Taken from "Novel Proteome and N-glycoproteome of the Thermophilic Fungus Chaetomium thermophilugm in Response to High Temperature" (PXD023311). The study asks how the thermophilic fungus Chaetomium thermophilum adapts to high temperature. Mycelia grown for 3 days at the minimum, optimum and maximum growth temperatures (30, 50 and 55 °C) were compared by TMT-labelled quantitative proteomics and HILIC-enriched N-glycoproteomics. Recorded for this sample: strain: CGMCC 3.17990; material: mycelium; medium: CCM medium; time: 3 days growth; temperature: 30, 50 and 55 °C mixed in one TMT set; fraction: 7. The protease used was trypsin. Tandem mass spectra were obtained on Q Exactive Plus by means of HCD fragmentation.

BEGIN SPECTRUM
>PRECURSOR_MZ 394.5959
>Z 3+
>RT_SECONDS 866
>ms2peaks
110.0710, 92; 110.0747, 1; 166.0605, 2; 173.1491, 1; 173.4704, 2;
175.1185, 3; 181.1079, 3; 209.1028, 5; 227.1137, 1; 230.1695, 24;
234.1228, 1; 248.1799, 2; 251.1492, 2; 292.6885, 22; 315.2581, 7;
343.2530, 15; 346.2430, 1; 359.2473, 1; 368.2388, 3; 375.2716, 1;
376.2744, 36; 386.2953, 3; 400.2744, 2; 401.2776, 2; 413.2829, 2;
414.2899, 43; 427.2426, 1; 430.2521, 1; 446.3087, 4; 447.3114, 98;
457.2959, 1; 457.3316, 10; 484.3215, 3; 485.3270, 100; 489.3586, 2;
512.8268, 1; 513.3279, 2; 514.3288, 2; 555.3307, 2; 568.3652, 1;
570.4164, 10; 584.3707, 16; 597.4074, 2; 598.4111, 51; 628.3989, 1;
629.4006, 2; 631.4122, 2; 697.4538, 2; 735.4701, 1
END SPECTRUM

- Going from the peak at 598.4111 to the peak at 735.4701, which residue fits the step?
  The separation is 137.0590, consistent with histidine (H) at residue mass 137.0589.

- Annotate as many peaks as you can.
  imm. H (110.0710), int HA-CO (181.1079), int HA (209.1028), cleaved tag (230.1695), int LH (251.1492), y3^2 (292.6885), a1 (315.2581), b1 (343.2530), y1-NH3 (359.2473), b5^2 (368.2388), y1 (376.2744), a2 (386.2953), b2 (414.2899), y2 (447.3114), a3 (457.3316), b3 (485.3270), a4 (570.4164), y3 (584.3707), b4 (598.4111), y4 (697.4538), b5 (735.4701)

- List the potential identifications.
  [TMT6plex]-IAALHAK[TMT6plex]
Confidence: 99%
Next best: none found